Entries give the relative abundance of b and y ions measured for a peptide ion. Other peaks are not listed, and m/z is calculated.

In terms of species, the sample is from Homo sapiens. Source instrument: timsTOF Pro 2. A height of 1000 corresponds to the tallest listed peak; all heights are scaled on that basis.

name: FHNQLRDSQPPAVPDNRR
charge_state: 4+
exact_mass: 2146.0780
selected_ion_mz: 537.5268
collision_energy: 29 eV
# Product m/z	abundance	Ion
329.175	1000	y(5)++
445.263	423	y(3)
456.228	798	b(7)++
511.281	673	y(9)++
563.773	721	b(9)++
618.826	644	y(11)++
640.320	336	b(5)
657.343	692	y(5)
676.339	192	y(12)++
696.344	510	b(12)++
745.879	548	b(13)++
756.411	548	y(6)
924.501	346	y(8)
1021.554	692	y(9)
//

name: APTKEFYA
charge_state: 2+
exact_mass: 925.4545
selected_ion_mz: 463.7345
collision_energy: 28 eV
# Product m/z	abundance	Ion
253.118	820	y(2)
527.282	1000	b(5)
529.229	686	y(4)
657.324	472	y(5)
674.351	775	b(6)
758.372	494	y(6)
837.414	494	b(7)
855.425	697	y(7)
//

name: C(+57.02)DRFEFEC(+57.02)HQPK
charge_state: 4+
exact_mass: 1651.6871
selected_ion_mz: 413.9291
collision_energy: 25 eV
# Product m/z	abundance	Ion
244.166	611	y(2)
290.121	1000	b(4)++
335.160	620	y(5)++
354.642	760	b(5)++
372.224	554	y(3)
428.176	669	b(6)++
432.166	595	b(3)
473.216	372	y(7)++
509.283	397	y(4)
537.737	579	y(8)++
611.271	604	y(9)++
669.314	958	y(5)
708.277	298	b(5)
798.356	74	y(6)
855.345	529	b(6)
984.388	587	b(7)
//

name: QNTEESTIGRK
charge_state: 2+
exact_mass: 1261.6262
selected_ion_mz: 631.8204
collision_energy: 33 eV
# Product m/z	abundance	Ion
344.156	667	b(3)
360.235	322	y(3)
473.319	476	y(4)
574.367	322	y(5)
661.399	881	y(6)
790.321	1000	b(7)
790.442	810	y(7)
919.484	464	y(8)
1020.532	131	y(9)
//

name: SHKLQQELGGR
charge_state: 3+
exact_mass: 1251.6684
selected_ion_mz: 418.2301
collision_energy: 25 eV
# Product m/z	abundance	Ion
289.162	765	y(3)
353.193	279	b(3)
402.246	1000	y(4)
426.222	425	b(7)++
466.277	542	b(4)
514.796	101	y(9)++
531.289	687	y(5)
594.336	363	b(5)
659.347	408	y(6)
722.394	330	b(6)
787.406	385	y(7)
900.490	112	y(8)
//

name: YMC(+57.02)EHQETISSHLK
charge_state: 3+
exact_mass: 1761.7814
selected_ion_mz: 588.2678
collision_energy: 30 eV
# Product m/z	abundance	Ion
260.197	294	y(2)
295.111	323	b(2)
397.256	178	y(3)
455.142	192	b(3)
484.288	234	y(4)
489.676	266	b(7)++
571.320	378	y(5)
590.309	285	y(10)++
654.831	1000	y(11)++
684.404	159	y(6)
721.243	182	b(5)
734.846	351	y(12)++
785.452	182	y(7)
800.366	584	y(13)++
849.302	192	b(6)
914.494	603	y(8)
1042.553	266	y(9)
//

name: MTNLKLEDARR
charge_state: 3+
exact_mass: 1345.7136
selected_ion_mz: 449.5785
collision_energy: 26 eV
# Product m/z	abundance	Ion
347.138	817	b(3)
380.209	908	y(6)++
402.257	557	y(3)
444.257	69	y(7)++
500.799	947	y(8)++
517.284	687	y(4)
557.820	1000	y(9)++
608.344	779	y(10)++
646.327	313	y(5)
701.401	527	b(6)
759.411	634	y(6)
887.506	389	y(7)
//

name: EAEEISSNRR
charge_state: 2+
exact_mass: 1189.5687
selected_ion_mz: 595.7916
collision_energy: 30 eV
# Product m/z	abundance	Ion
330.130	1000	b(3)
459.172	485	b(4)
532.295	733	y(4)
572.256	584	b(5)
619.327	594	y(5)
732.411	436	y(6)
861.454	218	y(7)
1016.464	267	b(9)
//

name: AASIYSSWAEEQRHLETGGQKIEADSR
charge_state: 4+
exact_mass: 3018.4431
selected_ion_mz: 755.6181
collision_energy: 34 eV
# Product m/z	abundance	Ion
230.114	311	b(3)
262.151	653	y(2)
343.198	335	b(4)
409.722	581	y(7)++
448.215	868	y(4)
473.751	485	y(8)++
506.261	377	b(5)
530.773	671	y(10)++
577.258	509	y(5)
581.297	216	y(11)++
645.818	455	y(12)++
680.325	240	b(7)
690.342	377	y(6)
740.347	162	b(13)++
818.437	150	y(7)
865.418	862	b(15)++
866.404	383	b(8)
912.969	1000	y(16)++
1003.517	311	y(9)
1008.974	467	b(18)++
1042.012	802	y(18)++
1060.538	329	y(10)
1066.484	204	b(10)
1077.530	940	y(19)++
1101.514	467	b(20)++
1161.586	317	y(11)
1170.570	335	y(20)++
1257.602	749	y(22)++
1290.628	54	y(12)
1339.134	431	y(23)++
//

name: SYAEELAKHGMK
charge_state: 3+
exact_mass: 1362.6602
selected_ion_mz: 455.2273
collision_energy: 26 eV
# Product m/z	abundance	Ion
335.175	504	y(3)
392.729	348	y(7)++
457.250	442	y(8)++
472.234	518	y(4)
521.771	303	y(9)++
557.290	1000	y(10)++
600.329	402	y(5)
638.821	393	y(11)++
671.366	420	y(6)
784.450	544	y(7)
913.492	451	y(8)
1042.535	156	y(9)
1113.572	45	y(10)
//